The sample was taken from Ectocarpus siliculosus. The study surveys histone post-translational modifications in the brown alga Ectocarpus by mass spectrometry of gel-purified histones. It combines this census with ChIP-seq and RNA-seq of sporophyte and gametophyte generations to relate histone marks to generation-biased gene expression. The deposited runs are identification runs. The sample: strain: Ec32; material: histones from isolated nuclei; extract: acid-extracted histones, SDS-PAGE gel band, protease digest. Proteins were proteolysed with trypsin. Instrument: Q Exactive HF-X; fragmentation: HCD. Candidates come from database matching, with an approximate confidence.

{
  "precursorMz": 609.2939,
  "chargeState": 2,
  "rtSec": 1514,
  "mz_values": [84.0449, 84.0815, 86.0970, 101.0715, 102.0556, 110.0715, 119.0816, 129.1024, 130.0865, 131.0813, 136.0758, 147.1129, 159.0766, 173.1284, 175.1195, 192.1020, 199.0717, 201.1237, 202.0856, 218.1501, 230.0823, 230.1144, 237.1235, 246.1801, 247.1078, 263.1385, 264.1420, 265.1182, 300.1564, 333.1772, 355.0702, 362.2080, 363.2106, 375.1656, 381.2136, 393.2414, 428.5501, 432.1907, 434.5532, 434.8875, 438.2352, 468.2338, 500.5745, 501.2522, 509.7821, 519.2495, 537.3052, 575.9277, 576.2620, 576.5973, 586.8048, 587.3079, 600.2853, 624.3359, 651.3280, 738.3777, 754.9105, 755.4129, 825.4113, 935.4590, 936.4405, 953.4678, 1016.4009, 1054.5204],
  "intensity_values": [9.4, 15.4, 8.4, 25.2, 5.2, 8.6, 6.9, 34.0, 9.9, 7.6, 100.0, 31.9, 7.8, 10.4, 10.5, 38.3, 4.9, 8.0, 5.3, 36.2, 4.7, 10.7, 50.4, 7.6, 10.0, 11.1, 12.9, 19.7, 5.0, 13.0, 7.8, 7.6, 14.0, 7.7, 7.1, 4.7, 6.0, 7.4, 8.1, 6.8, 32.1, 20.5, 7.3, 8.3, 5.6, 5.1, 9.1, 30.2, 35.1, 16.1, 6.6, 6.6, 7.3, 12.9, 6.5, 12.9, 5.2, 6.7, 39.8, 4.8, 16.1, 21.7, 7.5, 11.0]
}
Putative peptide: YTQSNSVGYAK
Certainty: 0.99
Modified residues: none | Precursor error: +0.7 ppm | Matched intensity: 60% | Protein: Probable bifunctional purine synthesis protein (Esi_0031_0020, D8LKS8) | Protein positions: 446-456 | Protein's organism: Ectocarpus siliculosus | Measured neutral mass: 1216.573 Da
Peak labels:
mz,ion
147.1129,y1
218.1501,y2
381.2136,y3
438.2352,y4
537.3052,y5
624.3359,y6
738.3777,y7
825.4113,y8
953.4678,y9
1054.5204,y10
265.1182,b2
129.1024,y1-H2O
130.0865,y1-NH3
201.1237,y2-NH3
935.4590,y9-H2O
936.4405,y9-NH3
468.2338,y9-H2O(2+)
519.2495,y10-NH3(2+)
247.1078,b2-H2O
375.1656,b3-H2O
237.1235,a2
600.2853,precursor-H2O(2+)
230.1144,internal TQ
84.0449,imm. Q-NH3
84.0815,imm. K-NH3
101.0715,imm. Q
136.0758,imm. Y